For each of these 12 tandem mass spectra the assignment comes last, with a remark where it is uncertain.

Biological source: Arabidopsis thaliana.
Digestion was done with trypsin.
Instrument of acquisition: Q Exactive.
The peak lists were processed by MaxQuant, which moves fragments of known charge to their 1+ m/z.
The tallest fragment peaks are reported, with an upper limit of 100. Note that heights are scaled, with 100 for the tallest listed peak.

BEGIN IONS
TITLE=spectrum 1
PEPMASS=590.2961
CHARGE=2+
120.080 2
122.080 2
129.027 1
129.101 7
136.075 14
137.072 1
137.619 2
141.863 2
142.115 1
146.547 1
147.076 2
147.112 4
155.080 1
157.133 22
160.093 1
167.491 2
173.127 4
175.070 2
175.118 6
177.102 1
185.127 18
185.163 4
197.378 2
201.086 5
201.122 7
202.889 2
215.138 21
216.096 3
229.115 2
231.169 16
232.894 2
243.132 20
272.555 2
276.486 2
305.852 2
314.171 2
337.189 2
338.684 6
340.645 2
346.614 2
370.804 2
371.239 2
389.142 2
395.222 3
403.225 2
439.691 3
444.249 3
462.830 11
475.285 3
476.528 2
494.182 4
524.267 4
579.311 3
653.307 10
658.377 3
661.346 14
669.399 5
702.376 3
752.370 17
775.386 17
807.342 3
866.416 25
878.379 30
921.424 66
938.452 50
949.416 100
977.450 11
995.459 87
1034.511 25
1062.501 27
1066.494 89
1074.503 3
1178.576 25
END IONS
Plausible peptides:
1. IAENVEEAALV with a sodium ion in place of a proton (+21.982 Da) (unlocalised)	probable, 90%
Annotation: y(2) at 231.169 | y(5) at 524.267 | y(6) at 653.307 | y(7) at 752.370 | y(8) at 866.416 | y(9) at 995.459 | y(10) at 1066.494 | b(2) at 185.127 | b(3) at 314.171 | b(7) at 807.342 | b(8) at 878.379 | b(9) at 949.416 | b(10) at 1062.501 | y(9)-H2O at 977.450 | a(2) at 157.133 | a(9) at 921.424 | a(10) at 1034.511 | int. AE at 201.086 | int. VE-CO at 201.122 | int. VE at 229.115 | int. NVEE(na) at 494.182

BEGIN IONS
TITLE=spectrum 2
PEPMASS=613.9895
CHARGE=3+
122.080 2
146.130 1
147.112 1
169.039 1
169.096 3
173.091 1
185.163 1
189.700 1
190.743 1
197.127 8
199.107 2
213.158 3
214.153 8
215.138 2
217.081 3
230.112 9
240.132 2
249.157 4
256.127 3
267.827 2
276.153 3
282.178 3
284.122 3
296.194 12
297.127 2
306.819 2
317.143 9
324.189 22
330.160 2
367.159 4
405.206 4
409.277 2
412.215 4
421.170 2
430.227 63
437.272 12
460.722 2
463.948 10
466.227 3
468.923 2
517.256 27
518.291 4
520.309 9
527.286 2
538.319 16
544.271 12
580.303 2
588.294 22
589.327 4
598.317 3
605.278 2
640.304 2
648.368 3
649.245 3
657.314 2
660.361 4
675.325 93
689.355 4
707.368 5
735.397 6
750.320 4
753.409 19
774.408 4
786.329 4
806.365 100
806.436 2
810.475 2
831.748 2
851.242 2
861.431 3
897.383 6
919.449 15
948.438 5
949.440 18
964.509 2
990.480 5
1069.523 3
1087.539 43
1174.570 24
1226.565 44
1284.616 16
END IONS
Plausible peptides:
1. QLPAAPEVATSNAALSNGK via the M+1 peak	favoured, 80%
Annotation: y(1) at 147.112 | y(4) at 405.206 | y(5) at 518.291 | y(6) at 589.327 | y(7) at 660.361 | y(8) at 774.408 | y(9) at 861.431 | b(7) at 707.368 | b(8) at 806.436 | b(7)-H2O at 689.355 | a(2) at 214.153

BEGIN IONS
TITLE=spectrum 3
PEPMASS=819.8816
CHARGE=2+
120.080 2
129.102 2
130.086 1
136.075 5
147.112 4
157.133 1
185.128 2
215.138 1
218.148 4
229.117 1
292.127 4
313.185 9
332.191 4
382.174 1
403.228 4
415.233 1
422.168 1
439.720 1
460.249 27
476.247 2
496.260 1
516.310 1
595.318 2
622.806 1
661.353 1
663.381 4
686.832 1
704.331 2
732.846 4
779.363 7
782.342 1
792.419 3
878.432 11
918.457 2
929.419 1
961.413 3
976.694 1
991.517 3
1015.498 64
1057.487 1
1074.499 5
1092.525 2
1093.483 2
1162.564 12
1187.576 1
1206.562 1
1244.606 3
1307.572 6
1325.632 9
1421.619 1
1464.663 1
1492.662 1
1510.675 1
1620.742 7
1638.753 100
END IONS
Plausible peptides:
1. SSGYGLIYDTVENAK, carrying a sodium ion in place of a proton (+21.982 Da) at an undetermined site	uncertain, 40%
Annotation: y(1) at 147.112 | y(2) at 218.148 | y(3) at 332.191 | y(8) at 961.413 | y(9) at 1074.499 | y(10) at 1187.576 | y(11) at 1244.606 | y(11)²⁺ at 622.806 | y(12)²⁺ at 704.331 | y(13) at 1464.663 | y(13)²⁺ at 732.846 | b(10) at 1057.487 | b(12) at 1307.572 | b(13) at 1421.619 | b(14) at 1492.662 | y(1)-H2O at 129.102 | y(1)-NH3 at 130.086 | precursor at 1638.753 | imm. Y at 136.075

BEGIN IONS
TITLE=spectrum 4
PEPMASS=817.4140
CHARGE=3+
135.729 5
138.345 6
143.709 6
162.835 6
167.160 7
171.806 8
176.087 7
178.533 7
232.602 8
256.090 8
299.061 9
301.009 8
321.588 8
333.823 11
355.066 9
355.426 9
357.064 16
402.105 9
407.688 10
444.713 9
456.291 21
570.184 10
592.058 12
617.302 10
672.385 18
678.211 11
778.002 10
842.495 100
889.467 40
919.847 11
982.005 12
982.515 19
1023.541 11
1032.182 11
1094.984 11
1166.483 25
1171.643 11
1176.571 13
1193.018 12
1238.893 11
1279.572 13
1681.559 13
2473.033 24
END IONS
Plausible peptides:
1. VGDSESVGGDGLAISELGISPEIVK plus a sodium ion in place of a proton (+21.982 Da), site not determined	uncertain, 40%
Annotation: y(6) at 672.385 | y(8) at 842.495 | y(11) at 1171.643 | y(20)²⁺ at 982.005 | b(13) at 1166.483 | b(14) at 1279.572 | y(20)²⁺ M+1 at 982.515

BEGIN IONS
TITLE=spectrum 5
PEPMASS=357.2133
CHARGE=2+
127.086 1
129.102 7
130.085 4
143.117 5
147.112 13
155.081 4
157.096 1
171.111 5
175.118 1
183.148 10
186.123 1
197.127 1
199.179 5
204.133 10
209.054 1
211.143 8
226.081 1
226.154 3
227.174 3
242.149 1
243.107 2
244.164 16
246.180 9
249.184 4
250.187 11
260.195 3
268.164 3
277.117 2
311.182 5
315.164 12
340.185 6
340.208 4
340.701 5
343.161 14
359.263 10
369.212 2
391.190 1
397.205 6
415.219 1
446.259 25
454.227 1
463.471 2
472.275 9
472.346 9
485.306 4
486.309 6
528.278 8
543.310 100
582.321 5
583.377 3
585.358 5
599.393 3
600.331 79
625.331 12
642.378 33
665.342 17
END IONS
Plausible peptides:
1. LGPLEGK	favoured, 70%
Annotation: y(1) at 147.112 | y(2) at 204.133 | y(4) at 446.259 | y(5) at 543.310 | y(6) at 600.331 | b(2) at 171.111 | b(3) at 268.164 | y(1)-H2O at 129.102 | y(1)-NH3 at 130.085 | y(2)-H2O at 186.123 | y(3)-H2O at 315.164 | y(6)-H2O at 582.321 | a(2) at 143.117 | int. GP-CO at 127.086 | int. GP at 155.081 | int. PL-CO at 183.148 | int. PL at 211.143 | int. PLE at 340.185 | int. GPLE at 397.205

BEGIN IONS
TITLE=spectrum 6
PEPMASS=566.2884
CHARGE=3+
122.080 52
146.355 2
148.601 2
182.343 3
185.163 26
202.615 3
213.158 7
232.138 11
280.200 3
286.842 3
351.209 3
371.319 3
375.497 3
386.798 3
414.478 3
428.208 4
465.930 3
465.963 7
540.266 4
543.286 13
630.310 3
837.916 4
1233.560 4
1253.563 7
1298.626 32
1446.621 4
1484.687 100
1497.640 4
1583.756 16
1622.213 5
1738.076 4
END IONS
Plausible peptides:
1. LVADFGSLELSPVDGR, carrying a sodium ion in place of a proton (+21.982 Da) at an undetermined site	uncertain, 40%
Annotation: y(2) at 232.138 | y(5) at 543.286 | y(6) at 630.310 | y(12) at 1298.626 | y(14) at 1484.687 | y(15) at 1583.756 | b(2) at 213.158 | a(2) at 185.163

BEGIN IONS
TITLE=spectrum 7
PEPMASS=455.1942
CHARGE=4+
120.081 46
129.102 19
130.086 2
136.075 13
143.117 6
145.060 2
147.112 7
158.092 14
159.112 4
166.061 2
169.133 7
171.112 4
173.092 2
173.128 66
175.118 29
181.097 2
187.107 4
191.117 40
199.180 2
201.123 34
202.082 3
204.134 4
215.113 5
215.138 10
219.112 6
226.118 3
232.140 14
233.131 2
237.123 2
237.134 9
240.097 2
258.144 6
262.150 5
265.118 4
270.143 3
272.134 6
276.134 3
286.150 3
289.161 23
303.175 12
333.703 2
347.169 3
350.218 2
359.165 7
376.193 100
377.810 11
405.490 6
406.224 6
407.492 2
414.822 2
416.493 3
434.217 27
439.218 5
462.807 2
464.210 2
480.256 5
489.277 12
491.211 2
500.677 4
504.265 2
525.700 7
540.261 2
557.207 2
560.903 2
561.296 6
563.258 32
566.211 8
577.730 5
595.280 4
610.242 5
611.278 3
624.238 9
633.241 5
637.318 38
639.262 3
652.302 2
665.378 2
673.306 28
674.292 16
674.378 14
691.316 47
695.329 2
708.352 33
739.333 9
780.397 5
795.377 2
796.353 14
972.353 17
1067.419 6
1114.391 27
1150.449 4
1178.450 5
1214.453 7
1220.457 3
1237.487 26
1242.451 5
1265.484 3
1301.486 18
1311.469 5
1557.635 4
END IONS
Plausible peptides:
1. M(ox)LSYAENHNQSISGGR + a calcium ion in place of two protons (+37.947 Da) (site open)	favoured, 70%
2. MLSYAENH(ox)NQSISGGR plus a calcium ion in place of two protons (+37.947 Da), site not determined	outside chance, 20%
Annotation (first sequence): y(1) at 175.118 | y(2) at 232.140 | y(3) at 289.161 | y(4) at 376.193 | y(5) at 489.277 | y(14) at 1557.635 | b(8)²⁺ at 500.677 | b(9) at 1114.391 | b(10) at 1242.451 | y(1)-NH3 at 158.092 | y(2)-NH3 at 215.113 | y(3)-NH3 at 272.134 | y(4)-NH3 at 359.165 | y(11)-NH3²⁺ at 610.242 | b(10)-CH4SO at 1178.450 | b(11)-CH4SO at 1265.484 | b(11)-H2O at 1311.469 | a(2) at 233.131 | a(10) at 1214.453 | int. SGG at 202.082 | int. ISG at 258.144 | imm. Y at 136.075

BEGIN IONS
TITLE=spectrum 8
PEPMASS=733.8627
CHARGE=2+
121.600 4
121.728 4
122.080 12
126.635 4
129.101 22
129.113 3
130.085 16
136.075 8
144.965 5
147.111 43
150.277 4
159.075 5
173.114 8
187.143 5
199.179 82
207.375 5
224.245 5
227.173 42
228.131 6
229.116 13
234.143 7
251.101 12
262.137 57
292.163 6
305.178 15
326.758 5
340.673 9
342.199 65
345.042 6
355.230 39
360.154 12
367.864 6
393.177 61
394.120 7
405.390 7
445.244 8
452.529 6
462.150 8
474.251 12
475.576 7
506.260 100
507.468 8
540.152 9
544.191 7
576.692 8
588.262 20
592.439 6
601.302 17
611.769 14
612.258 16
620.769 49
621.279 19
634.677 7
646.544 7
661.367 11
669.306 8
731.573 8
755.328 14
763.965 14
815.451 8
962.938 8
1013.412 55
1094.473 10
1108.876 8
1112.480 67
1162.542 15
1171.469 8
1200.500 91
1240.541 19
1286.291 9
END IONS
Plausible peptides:
1. LIQVEEPMAEASK with a sodium ion in place of a proton (+21.982 Da); the site is not settled	probable, 90%
Annotation: y(1) at 147.111 | y(2) at 234.143 | y(3) at 305.178 | y(7) at 755.328 | y(9) at 1013.412 | y(10) at 1112.480 | y(11) at 1240.541 | y(11)²⁺ at 620.769 | b(2) at 227.173 | b(3) at 355.230 | b(10) at 1162.542 | y(1)-H2O at 129.101 | y(1)-NH3 at 130.085 | y(10)-H2O at 1094.473 | y(11)-H2O²⁺ at 611.769 | y(11)-NH3²⁺ at 612.258 | a(2) at 199.179

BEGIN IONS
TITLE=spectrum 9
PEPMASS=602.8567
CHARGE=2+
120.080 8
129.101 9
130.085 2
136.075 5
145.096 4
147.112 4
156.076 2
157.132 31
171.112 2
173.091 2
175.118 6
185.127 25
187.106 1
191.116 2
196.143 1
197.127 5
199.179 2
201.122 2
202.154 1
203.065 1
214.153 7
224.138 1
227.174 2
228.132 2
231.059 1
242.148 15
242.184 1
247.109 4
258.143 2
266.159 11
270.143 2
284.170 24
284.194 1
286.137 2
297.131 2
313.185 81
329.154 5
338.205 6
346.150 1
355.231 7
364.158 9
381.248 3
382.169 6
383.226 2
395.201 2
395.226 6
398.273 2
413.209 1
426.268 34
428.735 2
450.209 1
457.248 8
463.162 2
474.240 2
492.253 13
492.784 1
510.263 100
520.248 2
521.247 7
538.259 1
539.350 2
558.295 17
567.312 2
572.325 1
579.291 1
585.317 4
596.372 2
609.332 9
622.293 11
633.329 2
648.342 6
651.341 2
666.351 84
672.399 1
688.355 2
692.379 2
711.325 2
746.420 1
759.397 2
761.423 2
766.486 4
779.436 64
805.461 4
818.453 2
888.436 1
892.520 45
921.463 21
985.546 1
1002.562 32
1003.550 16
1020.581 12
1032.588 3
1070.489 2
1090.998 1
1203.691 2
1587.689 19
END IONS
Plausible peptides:
1. AIQLIGVPEHK	secure, 99%
Modified residues: none
Elemental formula: C55H93N15O15
Theoretical neutral mass: 1203.6976 Da
Error: +1.1 ppm
Share of listed intensity explained: 75%
Stretches of unproven order: A1-I2
Annotation: y(1) at 147.112 | y(2) at 284.170 | y(3) at 413.209 | y(4) at 510.263 | y(5) at 609.332 | y(6) at 666.351 | y(7) at 779.436 | y(8) at 892.520 | y(9) at 1020.581 | b(2) at 185.127 | b(3) at 313.185 | b(4) at 426.268 | b(5) at 539.350 | b(6) at 596.372 | y(1)-H2O at 129.101 | y(1)-NH3 at 130.085 | y(2)-H2O at 266.159 | y(3)-H2O at 395.201 | y(4)-H2O at 492.253 | y(6)-H2O at 648.342 | y(7)-H2O at 761.423 | y(9)-H2O at 1002.562 | y(9)-NH3 at 1003.550 | a(2) at 157.132 | a(4) at 398.273 | int. IG at 171.112 | int. VP at 197.127 | int. LI-CO at 199.179 | int. IQ-CO at 214.153 | int. LI at 227.174 | int. IQ at 242.148 | int. LIG at 284.194 | int. PEH-H2O at 346.150 | int. IQL at 355.231 | int. PEH at 364.158

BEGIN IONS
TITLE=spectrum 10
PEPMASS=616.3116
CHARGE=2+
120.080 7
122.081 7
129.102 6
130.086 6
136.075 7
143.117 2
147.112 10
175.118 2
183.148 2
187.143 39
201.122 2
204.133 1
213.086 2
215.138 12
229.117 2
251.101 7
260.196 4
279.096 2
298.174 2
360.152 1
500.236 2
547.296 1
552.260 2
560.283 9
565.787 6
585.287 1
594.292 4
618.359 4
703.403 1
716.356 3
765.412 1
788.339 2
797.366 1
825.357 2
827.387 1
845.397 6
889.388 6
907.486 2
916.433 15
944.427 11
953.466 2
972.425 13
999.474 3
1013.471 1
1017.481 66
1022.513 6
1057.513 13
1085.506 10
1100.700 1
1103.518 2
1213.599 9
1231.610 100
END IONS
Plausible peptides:
1. TLTAEAESFLK + a sodium ion in place of a proton (+21.982 Da) (site open)	probable, 90%
Annotation: y(1) at 147.112 | y(2) at 260.196 | y(6) at 716.356 | y(7) at 845.397 | y(8) at 916.433 | y(9) at 1017.481 | y(10)²⁺ at 565.787 | b(2) at 215.138 | b(8) at 825.357 | b(9) at 972.425 | b(10) at 1085.506 | y(1)-H2O at 129.102 | y(1)-NH3 at 130.086 | y(7)-H2O at 827.387 | y(9)-H2O at 999.474 | y(9)-H2O²⁺ at 500.236 | b(3)-H2O at 298.174 | a(2) at 187.143 | a(8) at 797.366 | a(9) at 944.427 | a(10) at 1057.513 | precursor at 1231.610 | imm. F at 120.080

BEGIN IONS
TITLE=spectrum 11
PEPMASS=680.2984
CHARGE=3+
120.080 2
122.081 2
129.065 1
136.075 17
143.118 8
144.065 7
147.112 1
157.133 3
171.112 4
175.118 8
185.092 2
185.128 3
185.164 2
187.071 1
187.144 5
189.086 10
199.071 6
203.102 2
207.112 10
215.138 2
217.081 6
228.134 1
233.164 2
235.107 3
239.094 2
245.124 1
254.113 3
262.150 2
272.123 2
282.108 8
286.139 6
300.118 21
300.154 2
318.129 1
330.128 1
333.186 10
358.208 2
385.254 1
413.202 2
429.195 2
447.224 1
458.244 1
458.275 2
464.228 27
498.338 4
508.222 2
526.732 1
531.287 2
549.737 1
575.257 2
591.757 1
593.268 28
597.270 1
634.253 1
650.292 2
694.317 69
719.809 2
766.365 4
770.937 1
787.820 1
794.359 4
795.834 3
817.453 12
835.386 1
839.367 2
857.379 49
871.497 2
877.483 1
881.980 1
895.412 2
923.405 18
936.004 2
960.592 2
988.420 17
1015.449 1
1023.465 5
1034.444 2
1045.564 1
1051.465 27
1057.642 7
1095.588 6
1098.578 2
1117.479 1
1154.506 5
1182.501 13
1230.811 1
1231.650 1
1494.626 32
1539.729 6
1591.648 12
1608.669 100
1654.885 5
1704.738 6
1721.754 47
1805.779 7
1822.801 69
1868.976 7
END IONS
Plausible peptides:
1. DTTLNGAVEQMYTEMASR with a sodium ion in place of a proton (+21.982 Da) (unlocalised)	probable, 90%
Annotation: y(1) at 175.118 | y(2) at 262.150 | y(3) at 333.186 | y(4) at 464.228 | y(5) at 593.268 | y(6) at 694.317 | y(7) at 857.379 | y(7)²⁺ at 429.195 | y(8) at 988.420 | y(10)²⁺ at 634.253 | y(13) at 1494.626 | y(14) at 1608.669 | y(15) at 1721.754 | y(16) at 1822.801 | b(2) at 217.081 | b(3) at 318.129 | b(9) at 923.405 | b(10) at 1051.465 | b(11) at 1182.501 | y(2)-NH3 at 245.124 | y(5)-H2O at 575.257 | y(7)-H2O at 839.367 | y(9)-H2O²⁺ at 549.737 | y(14)-NH3 at 1591.648 | y(14)-H2O²⁺ at 795.834 | y(15)-NH3 at 1704.738 | y(16)-NH3 at 1805.779 | b(2)-H2O at 199.071 | b(3)-H2O at 300.118 | b(4)-H2O at 413.202 | b(10)-NH3 at 1034.444 | a(2) at 189.086 | a(9) at 895.412 | a(10) at 1023.465 | a(11) at 1154.506 | int. GA at 129.065 | int. AV-CO at 143.118 | int. AV at 171.112 | int. TT-H2O at 185.092 | int. TL-CO at 187.144 | int. TT at 203.102 | int. TL at 215.138 | int. LN at 228.134 | imm. Y at 136.075

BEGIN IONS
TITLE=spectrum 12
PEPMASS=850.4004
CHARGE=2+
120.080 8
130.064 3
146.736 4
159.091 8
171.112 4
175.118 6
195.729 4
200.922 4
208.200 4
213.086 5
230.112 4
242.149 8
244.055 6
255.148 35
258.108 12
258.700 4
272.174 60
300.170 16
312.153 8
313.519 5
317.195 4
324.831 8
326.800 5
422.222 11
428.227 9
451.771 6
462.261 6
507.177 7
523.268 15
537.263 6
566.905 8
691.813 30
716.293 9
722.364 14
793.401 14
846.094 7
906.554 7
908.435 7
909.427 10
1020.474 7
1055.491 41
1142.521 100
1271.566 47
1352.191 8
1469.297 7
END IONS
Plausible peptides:
1. WLQESFDAAQTSTSK via the M+1 peak	secure, 99%
Modified residues: none
Elemental formula: C74H111N19O27
Theoretical neutral mass: 1697.7897 Da
Share of listed intensity explained: 62%
Stretches of unproven order: W1-L2, A9-Q10, S12-K15
Annotation: y(4) at 422.222 | y(5) at 523.268 | y(7) at 722.364 | y(8) at 793.401 | y(9) at 908.435 | y(10) at 1055.491 | y(11) at 1142.521 | y(12) at 1271.566 | b(2) at 300.170 | b(3) at 428.227 | a(2) at 272.174 | int. QT at 230.112 | int. LQ at 242.149 | int. QE at 258.108 | imm. F at 120.080 | imm. W at 159.091